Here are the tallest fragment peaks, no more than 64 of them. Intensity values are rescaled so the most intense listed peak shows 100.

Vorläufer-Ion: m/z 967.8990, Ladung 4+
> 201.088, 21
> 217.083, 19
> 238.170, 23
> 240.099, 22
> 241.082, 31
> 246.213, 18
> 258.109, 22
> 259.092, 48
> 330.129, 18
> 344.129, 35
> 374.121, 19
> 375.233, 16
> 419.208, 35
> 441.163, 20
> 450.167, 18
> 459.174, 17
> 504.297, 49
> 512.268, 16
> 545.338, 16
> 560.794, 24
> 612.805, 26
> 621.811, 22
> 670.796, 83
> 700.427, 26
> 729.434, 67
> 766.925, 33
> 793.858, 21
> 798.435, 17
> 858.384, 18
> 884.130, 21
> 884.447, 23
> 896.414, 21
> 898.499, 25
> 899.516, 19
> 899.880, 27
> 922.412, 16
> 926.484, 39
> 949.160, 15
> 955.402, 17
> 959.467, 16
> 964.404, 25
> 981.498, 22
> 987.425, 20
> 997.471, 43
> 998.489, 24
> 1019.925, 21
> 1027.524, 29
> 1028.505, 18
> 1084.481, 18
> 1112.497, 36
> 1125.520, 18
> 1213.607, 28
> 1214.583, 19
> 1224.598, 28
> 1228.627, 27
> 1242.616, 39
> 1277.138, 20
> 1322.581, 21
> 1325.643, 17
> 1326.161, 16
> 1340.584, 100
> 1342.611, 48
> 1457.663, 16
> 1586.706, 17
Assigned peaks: 238.170 = y2+ +SK(+4.03); 375.233 = y3+ +H; 545.338 = y5+ +GL; 896.414 = y8+ +S(+79.97)PS; 997.471 = y9+ +T; 1112.497 = y10+ +D; 1340.584 = y12+ +PM; 670.796 = y12++; 899.880 = y16++; 964.404 = y17++ +E; 246.213 = b2+ +IK(+4.03); 504.297 = b4+ +EE; 700.427 = b6+ +PV; 1125.520 = b9+ +S(+79.97)EE; 798.435 = y8-H3PO4+; 1242.616 = y12-H3PO4+; 1322.581 = y12-H2O+; 621.811 = y12-H3PO4++; 955.402 = y17-H2O++; 1019.925 = y18-NH3++; 898.499 = b8-H3PO4+; 1027.524 = b9-H3PO4+; 1213.607 = b11-H3PO4+; 1342.611 = b12-H3PO4+; 1457.663 = b13-H3PO4+; 1586.706 = b14-H3PO4+; 793.858 = b14-H3PO4++; 858.384 = b15-H3PO4++; 922.412 = b16-H3PO4++; 201.088 = int. EA; 217.083 = int. DT; 240.099 = int. EQ-H2O; 241.082 = int. EE-H2O; 258.109 = int. EQ; 259.092 = int. EE; 330.129 = int. EAE; 344.129 = int. PMD; 374.121 = int. EED; 459.174 = int. EAEE
Rank 1: IK(+4.03)EEPVS(+79.97)EEGEEDEEQEAEEEPMDTS(+79.97)PSGLHSK(+4.03)
Probability correct: 0.95
Also possible: none in contention
Modifications: a SILAC label on K2, phosphorylation on S7, phosphorylation on S26 and a SILAC label on K33; Theoretical neutral mass: 3867.5570 Da; Error: +2.6 ppm; Matched intensity: 65%; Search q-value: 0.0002; Protein match: DNA-directed RNA polymerase III subunit RPC5 (POLR3E, Q9NVU0); Protein positions: 497-529; Taxon: Homo sapiens

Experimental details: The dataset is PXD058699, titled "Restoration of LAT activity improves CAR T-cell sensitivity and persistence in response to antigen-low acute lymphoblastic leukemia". The sample comes from Homo sapiens. Experimental condition: strain: Jurkat (CD22BBz CAR clone) co-incubated with NALM6; material: cells; time: 15 min co-incubation; extract: phosphopeptides (TiO2 and Fe-NTA enrichment); fraction: high pH fraction 6. Proteolysis was carried out with trypsin. Spectra were acquired by HCD fragmentation; the instrument was Q Exactive HF-X.